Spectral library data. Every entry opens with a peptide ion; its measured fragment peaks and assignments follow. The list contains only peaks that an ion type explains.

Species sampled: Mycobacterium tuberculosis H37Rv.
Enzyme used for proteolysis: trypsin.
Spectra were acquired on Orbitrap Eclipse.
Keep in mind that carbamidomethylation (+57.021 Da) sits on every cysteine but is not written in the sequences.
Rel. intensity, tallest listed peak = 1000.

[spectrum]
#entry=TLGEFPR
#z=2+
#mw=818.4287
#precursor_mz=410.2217
mass/charge	norm. int.	Ion
112.087	17	imm(R-NH3)
120.081	108	imm(F)
158.092	43	y1-NH3
175.119	149	y1
187.071	23	internal GE
187.144	1000	a2
215.139	56	b2
244.166	21	a3
255.145	315	y2-NH3
272.171	115	y2
402.213	59	y3-NH3
419.240	195	y3
548.285	57	y4
588.282	30	y5-NH3
605.304	939	y5
718.387	56	y6
Confidence: confident, 99%

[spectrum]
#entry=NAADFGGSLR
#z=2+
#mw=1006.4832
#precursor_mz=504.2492
mass/charge	norm. int.	Ion
120.081	153	imm(F)
158.092	597	a2
169.061	66	b2-NH3
175.119	136	y1
186.088	345	b2
239.114	38	b3-H2O
240.099	112	b3-NH3
240.134	66	internal GSL-H2O
257.125	144	b3
258.109	52	internal AAD
258.146	45	internal GSL
355.126	49	b4-NH3
372.154	55	b4
432.258	121	y4
489.279	619	y5
636.348	839	y6
751.374	828	y7
804.400	57	y8-H2O
822.411	1000	y8
893.451	115	y9
Confidence: confident, 99%

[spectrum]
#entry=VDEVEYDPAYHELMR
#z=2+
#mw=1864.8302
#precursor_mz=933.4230
mass/charge	norm. int.	Ion
175.119	103	y1
201.123	44	internal EV-CO
215.103	147	b2
229.118	58	internal EV
245.077	116	internal DE
316.152	42	a3
344.146	436	b3
443.213	89	b4
473.192	90	internal DEVE
508.753	141	y8^2
548.289	51	y4
685.346	97	y5
848.405	104	y6
1016.499	1000	y8
1131.528	264	y9
1294.592	221	y10
1423.630	152	y11
Confidence: confident, 99%

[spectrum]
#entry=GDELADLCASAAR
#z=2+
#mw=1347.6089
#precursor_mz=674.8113
mass/charge	norm. int.	Ion
173.056	284	b2
175.119	186	y1
302.099	436	b3
404.229	158	y4
475.265	227	y5
635.294	538	y6
748.380	492	y7
934.442	1000	y9
1047.530	229	y10
Confidence: confident, 99%